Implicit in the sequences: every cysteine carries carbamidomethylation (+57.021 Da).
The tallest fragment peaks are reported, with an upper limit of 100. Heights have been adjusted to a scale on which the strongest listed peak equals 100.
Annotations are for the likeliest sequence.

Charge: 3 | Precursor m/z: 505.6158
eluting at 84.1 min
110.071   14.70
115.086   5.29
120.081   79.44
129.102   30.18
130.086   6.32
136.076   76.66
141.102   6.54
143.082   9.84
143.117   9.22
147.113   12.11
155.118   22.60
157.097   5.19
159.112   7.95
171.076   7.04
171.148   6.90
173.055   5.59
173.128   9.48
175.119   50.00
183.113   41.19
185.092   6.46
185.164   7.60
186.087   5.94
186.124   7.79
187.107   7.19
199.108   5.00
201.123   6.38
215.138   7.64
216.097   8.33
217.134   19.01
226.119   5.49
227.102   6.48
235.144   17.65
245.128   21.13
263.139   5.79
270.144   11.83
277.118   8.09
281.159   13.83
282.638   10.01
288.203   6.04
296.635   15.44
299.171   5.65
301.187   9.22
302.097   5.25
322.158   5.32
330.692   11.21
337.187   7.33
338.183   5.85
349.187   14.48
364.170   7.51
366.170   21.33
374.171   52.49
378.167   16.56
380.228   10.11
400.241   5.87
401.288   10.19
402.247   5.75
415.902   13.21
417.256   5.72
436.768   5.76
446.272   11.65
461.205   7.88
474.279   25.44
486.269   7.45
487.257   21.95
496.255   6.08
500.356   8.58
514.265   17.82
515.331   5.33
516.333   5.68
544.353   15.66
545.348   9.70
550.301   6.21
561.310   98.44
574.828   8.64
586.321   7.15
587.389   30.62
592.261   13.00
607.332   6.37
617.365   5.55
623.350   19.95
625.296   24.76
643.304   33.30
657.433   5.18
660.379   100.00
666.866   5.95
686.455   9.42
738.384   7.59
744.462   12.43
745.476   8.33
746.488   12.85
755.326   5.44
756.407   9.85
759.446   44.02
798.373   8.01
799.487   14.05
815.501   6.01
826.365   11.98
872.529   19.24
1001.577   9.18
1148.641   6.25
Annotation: 120.081 = Imm-F, 155.118 = a2, 157.097 = int(SP-CO), 159.112 = int(VS-CO), 175.119 = y1, 183.113 = b2, 185.092 = int(SP), 187.107 = int(VS), 217.134 = int(PF-CO), 245.128 = int(PF), 270.144 = b3, 277.118 = int(FE), 281.159 = y5(2+), 330.692 = y6(2+), 349.187 = b4-H2O, 374.171 = int(PFE), 380.228 = y7(2+), 415.902 = y11(3+), 417.256 = y3, 436.768 = y8(2+), 461.205 = int(SPFE), 474.279 = y4, 486.269 = a5, 487.257 = int(PFEL), 496.255 = b5-H2O, 514.265 = b5, 561.310 = y5, 574.828 = y10(2+), 586.321 = int(PFELV), 623.350 = y11(2+), 625.296 = b6-H2O, 643.304 = b6, 660.379 = y6, 666.866 = y12(2+), 738.384 = b7-H2O, 759.446 = y7, 872.529 = y8, 1001.577 = y9, 1148.641 = y10
Call: (+26.02)-VGSPFELVVSGNKR, fairly high, 85%; something unlisted, very low, 15%
Precursor error: +0.2 ppm
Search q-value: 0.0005
Source protein: CD109 antigen (CD109, Q6YHK3)
Protein positions: 479-492

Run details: The sample originates from Homo sapiens. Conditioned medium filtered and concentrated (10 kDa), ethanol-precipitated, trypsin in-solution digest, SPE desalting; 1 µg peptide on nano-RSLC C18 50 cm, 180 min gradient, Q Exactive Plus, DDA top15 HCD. The sample: strain: LN308 glioblastoma cell line; material: conditioned medium (secretome); medium: serum-free DMEM; extract: ethanol-precipitated proteins, tryptic digest. Digestion enzyme: trypsin. Spectra were acquired by HCD fragmentation.